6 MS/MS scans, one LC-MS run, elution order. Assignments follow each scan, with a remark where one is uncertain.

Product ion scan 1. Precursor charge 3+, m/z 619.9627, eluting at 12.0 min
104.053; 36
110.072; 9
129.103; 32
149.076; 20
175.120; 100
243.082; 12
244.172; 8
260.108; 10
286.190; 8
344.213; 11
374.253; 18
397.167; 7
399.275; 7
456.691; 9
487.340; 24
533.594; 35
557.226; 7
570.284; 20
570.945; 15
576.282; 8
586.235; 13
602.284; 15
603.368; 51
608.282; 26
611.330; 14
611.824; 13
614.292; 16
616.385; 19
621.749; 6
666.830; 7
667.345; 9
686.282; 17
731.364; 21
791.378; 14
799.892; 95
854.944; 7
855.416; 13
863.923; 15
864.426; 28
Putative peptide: MQHERNYD[Dehydrated]DAELAKR [40%]; or MQHERNYDD[Dehydrated]AELAKR [40%]; or MQHE[Dehydrated]RNYDDAELAKR [10%]; or something else [10%]
Precursor neutral mass: 1856.866 Da
Annotated peaks (top candidate): imm M at 104.053; imm H at 110.072; y1 at 175.120; b2-NH3 at 243.082; y4(2+) at 244.172; b2 at 260.108; y2-NH3 at 286.190; y6(2+) at 344.213; y3 at 374.253; b3 at 397.167; y4 at 487.340; y13(3+) at 533.594; y14(3+) at 576.282; b9(2+) at 586.235; precursor-NH3(3+) at 614.292; y5 at 616.385; b10(2+) at 621.749; y11(2+) at 666.830; b11(2+) at 686.282; y12(2+) at 731.364; y13-NH3(2+) at 791.378; y13(2+) at 799.892; y14-NH3(2+) at 855.416; y14(2+) at 863.923; y14(2+) 13C at 864.426

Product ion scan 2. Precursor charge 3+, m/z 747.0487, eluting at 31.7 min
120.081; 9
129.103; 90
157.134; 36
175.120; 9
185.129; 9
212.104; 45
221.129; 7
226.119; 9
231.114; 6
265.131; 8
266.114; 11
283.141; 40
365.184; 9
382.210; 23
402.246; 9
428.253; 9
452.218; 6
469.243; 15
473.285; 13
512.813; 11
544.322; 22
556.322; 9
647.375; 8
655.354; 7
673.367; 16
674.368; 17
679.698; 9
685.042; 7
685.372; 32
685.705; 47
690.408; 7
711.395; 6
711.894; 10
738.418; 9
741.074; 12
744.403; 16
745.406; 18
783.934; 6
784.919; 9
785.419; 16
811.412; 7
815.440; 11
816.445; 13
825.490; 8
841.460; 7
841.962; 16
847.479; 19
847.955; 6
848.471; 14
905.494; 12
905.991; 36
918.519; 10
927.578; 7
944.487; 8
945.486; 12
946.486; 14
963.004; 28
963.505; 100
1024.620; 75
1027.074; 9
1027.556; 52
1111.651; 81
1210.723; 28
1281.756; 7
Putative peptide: FTVNGVEQTMDVAPYVK[Methyl]NGR [35%]; or something else [65%]
Precursor neutral mass: 2238.124 Da
Annotated peaks: imm F at 120.081; y1 at 175.120; a2 at 221.129; b2-H2O at 231.114; y14(2+) at 811.412; y7 at 847.479; y8 at 918.519; y17(2+) at 946.486

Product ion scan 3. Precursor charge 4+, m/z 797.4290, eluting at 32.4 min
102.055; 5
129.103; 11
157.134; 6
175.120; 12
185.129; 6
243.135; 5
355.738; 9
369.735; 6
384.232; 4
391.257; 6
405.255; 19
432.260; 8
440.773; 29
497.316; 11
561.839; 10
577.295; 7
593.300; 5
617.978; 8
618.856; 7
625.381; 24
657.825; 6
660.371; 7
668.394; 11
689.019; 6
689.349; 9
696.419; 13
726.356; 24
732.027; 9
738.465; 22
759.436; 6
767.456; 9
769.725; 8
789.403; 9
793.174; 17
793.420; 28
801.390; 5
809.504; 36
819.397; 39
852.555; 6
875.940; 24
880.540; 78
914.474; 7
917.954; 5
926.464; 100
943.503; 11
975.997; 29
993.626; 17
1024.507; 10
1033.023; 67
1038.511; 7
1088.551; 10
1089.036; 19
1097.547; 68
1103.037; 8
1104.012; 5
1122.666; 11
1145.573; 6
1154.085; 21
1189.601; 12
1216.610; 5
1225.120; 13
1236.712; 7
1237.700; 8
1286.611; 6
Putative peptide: ILRGNALAALENVTLWHERDISHSSVER [75%]; or something else [25%]
Precursor neutral mass: 3185.687 Da
Annotated peaks: imm E at 102.055; internal-AL-CO at 157.134; y1 at 175.120; internal-AL at 185.129; internal-LE at 243.135; b7(2+) at 369.735; b8(2+) at 405.255; b9-NH3(2+) at 432.260; b9(2+) at 440.773; b10(2+) at 497.316; b11(2+) at 561.839; y5 at 577.295; y10(2+) at 593.300; y15(3+) at 617.978; b12(2+) at 618.856; b6 at 625.381; y11(2+) at 657.825; b13(2+) at 668.394; y17(3+) at 689.019; y17(3+) 13C at 689.349; y12(2+) at 726.356; y18(3+) at 732.027; b7 at 738.465; y19(3+) at 769.725; precursor-NH3(4+) at 793.174; precursor-NH3(4+) 13C at 793.420; y7 at 801.390; b8 at 809.504; y13(2+) at 819.397; y14(2+) at 875.940; b9 at 880.540; y8 at 914.474; y15-NH3(2+) at 917.954; y15(2+) at 926.464; y16(2+) at 975.997; b10 at 993.626; y17-NH3(2+) at 1024.507; y17(2+) at 1033.023; y18-NH3(2+) at 1089.036; y18(2+) at 1097.547; b11 at 1122.666; y19-NH3(2+) at 1145.573; y19(2+) at 1154.085; y20(2+) at 1189.601; y21-NH3(2+) at 1216.610; y21(2+) at 1225.120; b12 at 1236.712

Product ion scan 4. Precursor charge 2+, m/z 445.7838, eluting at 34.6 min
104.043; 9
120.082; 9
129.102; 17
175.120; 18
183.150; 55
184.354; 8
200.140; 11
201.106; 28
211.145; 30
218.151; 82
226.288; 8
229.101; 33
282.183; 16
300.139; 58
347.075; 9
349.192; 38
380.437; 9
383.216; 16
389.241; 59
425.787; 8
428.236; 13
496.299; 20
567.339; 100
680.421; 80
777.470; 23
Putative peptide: LPIALAHR [99%]
PTMs: none
Matched intensity: 55%
Cleavages seen: 6 of 7
Protein match: S-adenosylmethionine synthase (metK, A0A1M6I210)
Precursor neutral mass: 889.553 Da
Annotated peaks: y1 at 175.120; a2 at 183.150; b2 at 211.145; internal-PIA at 282.183; y3 at 383.216; y7(2+) at 389.241; y4 at 496.299; y5 at 567.339; y6 at 680.421; y7 at 777.470

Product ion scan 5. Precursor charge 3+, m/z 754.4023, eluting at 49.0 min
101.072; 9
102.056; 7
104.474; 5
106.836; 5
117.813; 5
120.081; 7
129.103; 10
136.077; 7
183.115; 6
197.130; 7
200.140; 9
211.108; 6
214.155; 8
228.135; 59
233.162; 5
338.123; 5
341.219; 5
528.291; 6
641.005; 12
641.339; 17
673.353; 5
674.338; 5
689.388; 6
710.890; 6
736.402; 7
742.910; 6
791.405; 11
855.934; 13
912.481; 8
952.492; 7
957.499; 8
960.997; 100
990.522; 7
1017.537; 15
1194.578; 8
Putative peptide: LNIPIEQFGELALQSTNPVR, carrying a sodium ion in place of a proton (+21.982 Da) at an undetermined site [40%]; or something else [60%]
Precursor neutral mass: 2260.185 Da
Annotated peaks: imm Q at 101.072; imm E at 102.056; imm F at 120.081; internal-PV at 197.130; a2 at 200.140; b2-NH3 at 211.108; b2 at 228.135; b3 at 341.219; y17(3+) at 641.005; y17(3+) 13C at 641.339; y14(2+) at 791.405; y15(2+) at 855.934; y16(2+) at 912.481; y17-NH3(2+) at 952.492; y17(2+) at 960.997; y18(2+) at 1017.537

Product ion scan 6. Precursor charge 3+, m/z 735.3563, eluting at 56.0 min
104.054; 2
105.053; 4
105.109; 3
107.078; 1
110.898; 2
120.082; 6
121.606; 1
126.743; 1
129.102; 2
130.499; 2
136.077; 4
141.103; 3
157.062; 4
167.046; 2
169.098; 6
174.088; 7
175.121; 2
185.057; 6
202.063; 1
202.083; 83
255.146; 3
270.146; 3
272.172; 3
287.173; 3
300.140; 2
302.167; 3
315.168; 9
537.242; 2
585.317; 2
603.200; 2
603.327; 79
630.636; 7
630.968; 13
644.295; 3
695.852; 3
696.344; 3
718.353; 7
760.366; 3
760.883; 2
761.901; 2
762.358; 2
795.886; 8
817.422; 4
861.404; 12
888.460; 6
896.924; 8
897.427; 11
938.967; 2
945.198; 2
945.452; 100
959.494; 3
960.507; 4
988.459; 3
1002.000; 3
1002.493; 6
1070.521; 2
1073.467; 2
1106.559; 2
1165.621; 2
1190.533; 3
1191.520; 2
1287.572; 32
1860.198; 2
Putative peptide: SNIPAMAEYVFAAVDPSFPR + a sodium ion in place of a proton (+21.982 Da) (site open) [90%]
Protein match: Aconitase (SAMN02745219_01632, A0A1M6G4Z4)
Precursor neutral mass: 2203.047 Da
Annotated peaks: imm M at 104.054; imm F at 120.082; imm Y at 136.077; internal-PA-CO at 141.103; internal-PA at 169.098; a2 at 174.088; y1 at 175.121; b2-NH3 at 185.057; b2 at 202.083; y2-NH3 at 255.146; y2 at 272.172; a3 at 287.173; internal-PAM at 300.140; y5(2+) at 302.167; b3 at 315.168; y5-H2O at 585.317; y5 at 603.327; y17(3+) at 630.636; y17(3+) 13C at 630.968; y6 at 718.353; y13(2+) at 760.366; y14(2+) at 795.886; y7 at 817.422; y15(2+) at 861.404; y8 at 888.460; y16(2+) at 896.924; y16(2+) 13C at 897.427; y17(2+) at 945.452; y9 at 959.494; y18(2+) at 1002.000; y18(2+) 13C at 1002.493; y10 at 1106.559

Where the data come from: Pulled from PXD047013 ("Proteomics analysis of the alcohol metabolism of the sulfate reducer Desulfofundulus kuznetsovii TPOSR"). Taxonomy: Desulfofundulus sp. TPOSR. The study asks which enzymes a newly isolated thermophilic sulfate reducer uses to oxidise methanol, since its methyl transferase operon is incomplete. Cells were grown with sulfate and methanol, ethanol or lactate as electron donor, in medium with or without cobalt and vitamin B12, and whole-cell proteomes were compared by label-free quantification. Sample conditions: strain: TPOSR (DSM 110707); genome: GCF_011393055.1; material: cells; treatment: lactate (20 mM) as electron donor; time: mid-exponential phase. Digestion of the proteins employed trypsin. Peptides were fragmented with HCD and the spectra were recorded on Orbitrap Exploris 480.